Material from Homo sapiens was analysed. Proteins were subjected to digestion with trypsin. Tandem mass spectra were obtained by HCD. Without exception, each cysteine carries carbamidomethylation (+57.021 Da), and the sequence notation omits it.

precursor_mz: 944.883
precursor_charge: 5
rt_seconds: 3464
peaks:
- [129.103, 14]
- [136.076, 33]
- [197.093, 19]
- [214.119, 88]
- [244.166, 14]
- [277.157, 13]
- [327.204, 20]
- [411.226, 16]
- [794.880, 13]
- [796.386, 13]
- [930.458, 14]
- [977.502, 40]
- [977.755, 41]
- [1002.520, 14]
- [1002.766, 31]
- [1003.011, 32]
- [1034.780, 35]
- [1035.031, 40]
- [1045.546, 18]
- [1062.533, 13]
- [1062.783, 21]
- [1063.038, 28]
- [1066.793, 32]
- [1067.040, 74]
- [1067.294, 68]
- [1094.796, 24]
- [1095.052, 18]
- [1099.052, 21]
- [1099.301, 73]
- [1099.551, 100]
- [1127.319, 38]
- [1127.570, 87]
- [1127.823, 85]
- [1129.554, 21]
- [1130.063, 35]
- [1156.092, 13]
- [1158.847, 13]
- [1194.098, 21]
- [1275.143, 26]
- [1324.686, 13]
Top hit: VNLEEQTPVERQYPFQIVYKDGLLYVYASNEESRSQWLK as its M+1 isotope (0.55)
Measured neutral mass: 4719.379 Da (M+1 peak)
Fragment assignments:
129.103	y1-H2O+
136.076	Y immonium
197.093	b2-NH3+
214.119	b2+
327.204	b3+
796.386	b7-H2O+
930.458	y15++
1035.031	y17-NH3++
1063.038	y18-H2O++
1099.551	y27+++
1129.554	y19++
1130.063	y19++ isotope
1275.143	y21++
1324.686	y22++